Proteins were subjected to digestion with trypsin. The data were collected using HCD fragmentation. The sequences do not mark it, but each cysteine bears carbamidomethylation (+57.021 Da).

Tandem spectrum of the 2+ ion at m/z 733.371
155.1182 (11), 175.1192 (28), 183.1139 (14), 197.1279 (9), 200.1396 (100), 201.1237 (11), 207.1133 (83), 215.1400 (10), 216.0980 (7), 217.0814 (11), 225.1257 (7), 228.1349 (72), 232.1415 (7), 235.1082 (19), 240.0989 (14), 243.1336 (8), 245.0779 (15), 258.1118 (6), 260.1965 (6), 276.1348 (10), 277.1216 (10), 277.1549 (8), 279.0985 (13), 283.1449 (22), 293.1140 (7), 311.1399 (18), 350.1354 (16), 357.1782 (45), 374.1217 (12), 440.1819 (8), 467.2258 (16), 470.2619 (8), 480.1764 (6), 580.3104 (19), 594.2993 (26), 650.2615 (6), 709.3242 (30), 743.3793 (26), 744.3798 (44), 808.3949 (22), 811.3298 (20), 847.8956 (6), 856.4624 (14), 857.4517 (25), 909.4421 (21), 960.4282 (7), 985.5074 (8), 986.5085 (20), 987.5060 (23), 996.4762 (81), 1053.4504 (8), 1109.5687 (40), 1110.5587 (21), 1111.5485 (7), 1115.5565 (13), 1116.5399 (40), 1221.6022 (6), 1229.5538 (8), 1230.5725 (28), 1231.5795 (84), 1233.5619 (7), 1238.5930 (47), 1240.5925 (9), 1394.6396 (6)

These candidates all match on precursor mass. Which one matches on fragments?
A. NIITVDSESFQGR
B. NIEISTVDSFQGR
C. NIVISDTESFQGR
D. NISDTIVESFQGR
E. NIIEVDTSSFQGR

The answer is B.

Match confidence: near certain
Peak assignments: 175.1192: y1 | 232.1415: y2 | 594.2993: y5 | 709.3242: y6 | 808.3949: y7 | 909.4421: y8 | 996.4762: y9 | 1109.5687: y10 | 1238.5930: y11 | 228.1349: b2 | 357.1782: b3 | 470.2619: b4 | 200.1396: a2
Probably mixed in: AYDEELYIYER, 2+, precursor 732.34. Ions: 235.1082: b2 | 350.1354: b3 | 467.2258: y3 | 580.3104: y4 | 856.4624: y6